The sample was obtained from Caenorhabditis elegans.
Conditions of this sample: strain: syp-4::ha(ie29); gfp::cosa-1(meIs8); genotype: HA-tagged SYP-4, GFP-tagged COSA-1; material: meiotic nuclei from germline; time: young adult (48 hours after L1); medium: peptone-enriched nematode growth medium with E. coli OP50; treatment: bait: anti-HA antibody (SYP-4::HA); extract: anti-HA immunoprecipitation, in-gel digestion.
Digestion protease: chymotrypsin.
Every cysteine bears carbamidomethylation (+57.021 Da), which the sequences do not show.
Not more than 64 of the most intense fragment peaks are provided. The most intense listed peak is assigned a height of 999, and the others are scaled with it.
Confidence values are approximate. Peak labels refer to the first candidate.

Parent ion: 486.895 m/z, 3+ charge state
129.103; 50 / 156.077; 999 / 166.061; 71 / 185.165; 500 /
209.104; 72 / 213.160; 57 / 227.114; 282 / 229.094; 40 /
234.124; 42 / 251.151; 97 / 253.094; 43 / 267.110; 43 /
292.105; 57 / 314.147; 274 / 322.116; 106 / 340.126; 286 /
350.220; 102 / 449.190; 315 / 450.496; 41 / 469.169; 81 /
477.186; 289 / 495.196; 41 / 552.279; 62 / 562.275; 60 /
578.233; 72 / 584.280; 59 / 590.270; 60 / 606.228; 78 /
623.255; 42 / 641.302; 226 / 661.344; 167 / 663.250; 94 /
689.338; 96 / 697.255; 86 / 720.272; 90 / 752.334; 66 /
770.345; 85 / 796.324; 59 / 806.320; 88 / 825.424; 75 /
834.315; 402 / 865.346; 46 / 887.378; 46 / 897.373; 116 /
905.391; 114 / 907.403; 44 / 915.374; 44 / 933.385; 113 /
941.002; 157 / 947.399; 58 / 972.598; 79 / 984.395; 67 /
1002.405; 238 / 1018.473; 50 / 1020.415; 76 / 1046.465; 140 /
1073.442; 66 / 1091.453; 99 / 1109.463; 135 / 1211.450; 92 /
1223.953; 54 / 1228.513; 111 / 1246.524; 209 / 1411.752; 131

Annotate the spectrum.
- y1, 156.077
- a2, 185.165
- int(HSDH), 477.186
- int(HSD), 340.126
- y2, 227.114
- y3, 314.147
- y7, 641.302
- y12, 1246.524
- a6, 661.344
- b10, 1046.465
- y11, 1109.463
- y12-18, 1228.513
- int(HSD-18), 322.116
- b3, 350.220
- y11-18, 1091.453
- int(IH), 251.151
- b6, 689.338
- y8, 770.345
- int(SDHE), 469.169
- y2-18, 209.104
- y8-18, 752.334
- b5, 552.279
- y6, 584.280
- b2, 213.160
- a10, 1018.473
- y9, 907.403
- int(DH), 253.094
- int(HE), 267.110
- int(GGN), 229.094

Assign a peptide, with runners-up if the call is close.
VIHSDHEGGNVSAH
Reliability: confident, 99%

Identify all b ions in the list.
b2, b3, b5, b6 and b10.

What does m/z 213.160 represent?
At m/z 213.160: b2, corresponding to the first 2 residues (VI), charge 1+.

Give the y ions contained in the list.
y1, y2, y3, y6, y7, y8, y9, y11 and y12.